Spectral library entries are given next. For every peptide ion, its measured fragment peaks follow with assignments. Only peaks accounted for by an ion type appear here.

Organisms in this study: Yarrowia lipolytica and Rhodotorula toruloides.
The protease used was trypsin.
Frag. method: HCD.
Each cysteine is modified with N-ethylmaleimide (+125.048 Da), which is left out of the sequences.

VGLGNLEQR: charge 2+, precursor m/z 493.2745
129.102=10 [a_2]
143.118=11 [int GL-CO]
157.097=10 [b_2]
171.113=6 [int GL]
175.119=16 [y_1]
270.182=5 [b_3]
285.157=4 [int LGN]
303.178=14 [y_2]
406.721=3 [y_7-NH3^2]
415.231=13 [y_7^2]
424.220=8 [b_5-NH3]
432.222=24 [y_3]
545.307=21 [y_4]
642.323=4 [y_5-NH3]
659.351=20 [y_5]
699.346=6 [y_6-NH3]
716.373=100 [y_6]
829.457=24 [y_7]
869.447=3 [y_8-NH3]
886.478=70 [y_8]
How sure: 99%

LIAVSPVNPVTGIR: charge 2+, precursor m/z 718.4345
143.118=5 [int AV-CO]
171.112=3 [int AV]
175.119=4 [y_1]
187.108=3 [int VS]
197.129=2 [int PV]
199.180=31 [a_2]
227.176=31 [b_2]
258.145=7 [int AVS]
284.198=4 [int IAV]
298.213=44 [b_3]
311.173=3 [int PVN]
345.226=4 [y_3]
369.288=11 [a_4]
371.230=4 [int IAVS]
397.283=10 [b_4]
446.274=2 [y_4]
466.306=4 [b_5-H2O]
476.785=20 [y_9^2]
484.316=7 [b_5]
520.302=18 [y_10^2]
605.358=3 [y_12^2]
642.398=15 [y_6]
756.441=12 [y_7]
855.507=5 [y_8]
952.565=94 [y_9]
1039.599=100 [y_10]
1138.668=23 [y_11]
1209.707=38 [y_12]
How sure: 99%

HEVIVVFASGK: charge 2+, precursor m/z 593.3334
110.070=100 [immonium H]
120.080=37 [immonium F]
129.102=25 [y_1-H2O]
130.085=12 [y_1-NH3]
147.112=50 [y_1]
204.134=18 [y_2]
216.097=43 [int ASG]
249.098=20 [b_2-H2O]
267.108=72 [b_2]
291.166=29 [y_3]
348.164=24 [b_3-H2O]
366.177=28 [b_3]
479.258=18 [b_4]
584.321=30 [precursor-H2O^2]
608.336=18 [y_6]
820.493=31 [y_8]
919.558=83 [y_9]
1048.594=55 [y_10]
How sure: 99%

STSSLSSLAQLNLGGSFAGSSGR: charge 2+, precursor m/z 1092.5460
463.227=18 [y_5]
825.386=14 [y_9]
882.402=72 [y_10]
911.483=33 [y_19^2]
995.483=27 [y_11]
1075.583=14 [b_11]
1084.026=20 [precursor-NH3^2]
1109.529=100 [y_12]
1222.612=43 [y_13]
1350.671=59 [y_14]
1421.717=86 [y_15]
1534.780=25 [y_16]
1621.854=23 [y_17]
1708.863=26 [y_18]
How sure: 99%

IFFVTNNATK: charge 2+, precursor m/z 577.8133
120.080=35 [immonium F]
129.102=1 [y_1-H2O]
130.086=1 [y_1-NH3]
147.112=2 [y_1]
173.128=2 [int VT-CO]
201.124=2 [int VT]
216.097=1 [int TN]
219.149=9 [int FV-CO]
233.165=68 [a_2]
247.144=3 [int FV]
248.160=3 [y_2]
261.160=41 [b_2]
267.149=6 [int FF-CO]
295.144=5 [int FF]
319.199=2 [y_3]
330.141=2 [int TNN]
401.179=2 [int TNNA]
408.228=10 [b_3]
433.240=3 [y_4]
438.733=2 [y_8-H2O^2]
447.739=3 [y_8^2]
521.273=2 [y_9^2]
547.283=7 [y_5]
631.307=2 [y_6-NH3]
648.331=41 [y_6]
729.389=1 [y_7-H2O]
730.380=1 [y_7-NH3]
747.400=38 [y_7]
876.455=2 [y_8-H2O]
877.446=4 [y_8-NH3]
894.468=100 [y_8]
1041.535=17 [y_9]
How sure: 99%